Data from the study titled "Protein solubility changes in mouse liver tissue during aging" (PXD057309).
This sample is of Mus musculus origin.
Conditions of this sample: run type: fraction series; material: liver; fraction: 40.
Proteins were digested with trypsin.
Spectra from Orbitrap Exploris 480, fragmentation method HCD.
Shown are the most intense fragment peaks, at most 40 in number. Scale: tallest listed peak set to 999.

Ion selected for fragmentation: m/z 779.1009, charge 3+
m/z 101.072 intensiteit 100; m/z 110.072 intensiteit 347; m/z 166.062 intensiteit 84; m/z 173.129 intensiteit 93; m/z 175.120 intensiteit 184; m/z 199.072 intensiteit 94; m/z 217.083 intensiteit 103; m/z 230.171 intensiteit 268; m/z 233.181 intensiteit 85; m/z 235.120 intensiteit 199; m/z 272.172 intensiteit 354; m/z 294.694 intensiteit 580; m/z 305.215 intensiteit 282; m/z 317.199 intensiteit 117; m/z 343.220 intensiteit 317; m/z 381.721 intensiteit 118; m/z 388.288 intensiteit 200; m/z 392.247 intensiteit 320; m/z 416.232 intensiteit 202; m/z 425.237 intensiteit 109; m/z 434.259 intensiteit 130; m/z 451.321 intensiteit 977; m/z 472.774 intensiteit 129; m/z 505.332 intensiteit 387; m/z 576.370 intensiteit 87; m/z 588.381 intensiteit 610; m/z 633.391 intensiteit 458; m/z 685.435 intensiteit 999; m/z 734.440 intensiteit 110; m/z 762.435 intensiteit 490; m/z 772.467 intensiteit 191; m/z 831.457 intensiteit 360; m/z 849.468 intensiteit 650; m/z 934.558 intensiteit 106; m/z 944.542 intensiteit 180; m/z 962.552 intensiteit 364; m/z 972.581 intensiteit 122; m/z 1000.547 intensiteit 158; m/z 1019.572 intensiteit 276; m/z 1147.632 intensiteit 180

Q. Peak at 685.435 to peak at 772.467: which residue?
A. The gap amounts to 87.032; the matching residue is serine (S) at residue mass 87.032.

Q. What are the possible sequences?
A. (+304.21)-SIQESLGQSESLSPHK(+304.21)
Probability correct: 99%

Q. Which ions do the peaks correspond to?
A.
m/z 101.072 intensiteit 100 Imm-Q; m/z 110.072 intensiteit 347 Imm-H; m/z 166.062 intensiteit 84 unknown; m/z 173.129 intensiteit 93 unknown; m/z 175.120 intensiteit 184 unknown; m/z 199.072 intensiteit 94 int. ES-H2O; m/z 217.083 intensiteit 103 int. ES; m/z 230.171 intensiteit 268 unknown; m/z 233.181 intensiteit 85 unknown; m/z 235.120 intensiteit 199 int. PH; m/z 272.172 intensiteit 354 unknown; m/z 294.694 intensiteit 580 y2^2; m/z 305.215 intensiteit 282 cleaved tag; m/z 317.199 intensiteit 117 unknown; m/z 343.220 intensiteit 317 y3^2; m/z 381.721 intensiteit 118 unknown; m/z 388.288 intensiteit 200 unknown; m/z 392.247 intensiteit 320 b1; m/z 416.232 intensiteit 202 unknown; m/z 425.237 intensiteit 109 unknown; m/z 434.259 intensiteit 130 unknown; m/z 451.321 intensiteit 977 y1; m/z 472.774 intensiteit 129 unknown; m/z 505.332 intensiteit 387 b2; m/z 576.370 intensiteit 87 unknown; m/z 588.381 intensiteit 610 y2; m/z 633.391 intensiteit 458 b3; m/z 685.435 intensiteit 999 y3; m/z 734.440 intensiteit 110 a4; m/z 762.435 intensiteit 490 b4; m/z 772.467 intensiteit 191 y4; m/z 831.457 intensiteit 360 b5-H2O; m/z 849.468 intensiteit 650 b5; m/z 934.558 intensiteit 106 a6; m/z 944.542 intensiteit 180 b6-H2O; m/z 962.552 intensiteit 364 b6; m/z 972.581 intensiteit 122 y6; m/z 1000.547 intensiteit 158 unknown; m/z 1019.572 intensiteit 276 b7; m/z 1147.632 intensiteit 180 b8

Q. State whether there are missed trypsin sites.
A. Zero.

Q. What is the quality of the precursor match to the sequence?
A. The computed m/z is 779.0965; the error is therefore +5.7 ppm.

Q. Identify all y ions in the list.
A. y1, y2, y3, y4 and y6.